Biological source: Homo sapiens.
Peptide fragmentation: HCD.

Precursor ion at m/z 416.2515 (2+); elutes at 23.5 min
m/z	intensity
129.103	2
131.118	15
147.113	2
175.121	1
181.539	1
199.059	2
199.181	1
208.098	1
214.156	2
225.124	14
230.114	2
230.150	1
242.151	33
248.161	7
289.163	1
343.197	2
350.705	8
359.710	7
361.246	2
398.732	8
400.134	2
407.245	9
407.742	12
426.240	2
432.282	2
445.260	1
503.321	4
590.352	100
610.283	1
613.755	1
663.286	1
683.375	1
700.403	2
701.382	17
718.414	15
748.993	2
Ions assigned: 129.103: y1-18, 147.113: y1, 214.156: a2, 225.124: b2-17, 230.114: internal SAA, 230.150: y2-18, 242.151: b2, 248.161: y2, 343.197: internal SAAI, 350.705: y7-18(2+), 359.710: y7(2+), 361.246: y3, 407.245: prec-18(2+), 407.742: prec-17(2+), 432.282: y4, 503.321: y5, 590.352: y6, 700.403: y7-18, 701.382: y7-17, 718.414: y7
ID: LQSAAITK - 99%
Mods: none; Theoretical neutral mass: 830.4862 Da; Precursor mass error: +2.7 ppm; Backbone bonds with an ion: 7 of 7; Species: Homo sapiens